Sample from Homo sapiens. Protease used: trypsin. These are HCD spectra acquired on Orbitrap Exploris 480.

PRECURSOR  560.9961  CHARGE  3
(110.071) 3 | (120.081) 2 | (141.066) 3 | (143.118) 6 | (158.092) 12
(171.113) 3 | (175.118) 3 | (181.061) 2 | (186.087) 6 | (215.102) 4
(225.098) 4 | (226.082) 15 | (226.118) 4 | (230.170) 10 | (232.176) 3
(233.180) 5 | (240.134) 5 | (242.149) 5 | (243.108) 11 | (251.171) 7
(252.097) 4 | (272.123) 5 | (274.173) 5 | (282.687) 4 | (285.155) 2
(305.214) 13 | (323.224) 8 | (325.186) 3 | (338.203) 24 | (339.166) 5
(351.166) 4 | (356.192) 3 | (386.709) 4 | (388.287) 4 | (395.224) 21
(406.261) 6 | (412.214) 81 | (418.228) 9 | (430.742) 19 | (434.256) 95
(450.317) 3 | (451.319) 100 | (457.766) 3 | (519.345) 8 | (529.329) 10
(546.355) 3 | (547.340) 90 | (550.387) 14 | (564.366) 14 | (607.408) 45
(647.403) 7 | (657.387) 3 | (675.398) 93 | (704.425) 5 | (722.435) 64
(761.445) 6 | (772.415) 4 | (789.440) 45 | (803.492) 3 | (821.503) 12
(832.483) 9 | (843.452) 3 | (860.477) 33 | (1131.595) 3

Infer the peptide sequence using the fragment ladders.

Charge 3+ and m/z 560.9961 put the neutral mass of the precursor at 1679.966 Da.

The y ions, taken from the C-terminus, build up from water plus a proton (19.018):
y1 451.319: +432.301 = K(+304.21)
y2 550.387: +99.068 = V
y3 607.408: +57.021 = G
y4 722.435: +115.027 = a gap consistent with D
y5 821.503: +99.068 = V
Spacing between the final y ion and MH+: 859.47 = an unresolved gap

b series (read from the N-terminus; start 1.007, a proton):
b1 434.256: +433.249 = E with the terminal +304.21
b2 547.340: +113.084 = L/I
b3 675.398: +128.058 = Q
b4 789.440: +114.042 = N
b5 860.477: +71.037 = A
b ion 1131.595: +271.118 = tentatively D + R, order unknown
MH+ less water exceeds the last b ion by 531.37, corresponding to tentatively K(+304.21) + V, order unknown

What the steps support is (+304.21)-ELQNAV[gap 115.027]GVK(+304.21); they leave the rest open. Each L may be isoleucine.

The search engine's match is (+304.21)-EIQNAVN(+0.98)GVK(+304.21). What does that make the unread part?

N(+0.98) accounts for the 115.027 gap (calc. 115.027).
Its calculated mass is 1679.970 Da, and the precursor gives 1679.966.

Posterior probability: 0.99
Marked peaks: 451.319 = y1, 550.387 = y2, 607.408 = y3, 722.435 = y4, 821.503 = y5, 434.256 = b1, 547.340 = b2, 675.398 = b3, 789.440 = b4, 860.477 = b5, 1131.595 = b8, 704.425 = y4-H2O, 529.329 = b2-H2O, 657.387 = b3-H2O, 772.415 = b4-NH3, 843.452 = b5-NH3, 406.261 = a1, 519.345 = a2, 647.403 = a3, 761.445 = a4, 832.483 = a5, 143.118 = internal AV-CO, 158.092 = internal NA-CO, 171.113 = internal AV, 186.087 = internal NA, 215.102 = internal VN(+0.98), 242.149 = internal IQ, 243.108 = internal QN, 272.123 = internal VN(+0.98)G, 285.155 = internal NAV, 356.192 = internal IQN, 305.214 = cleaved tag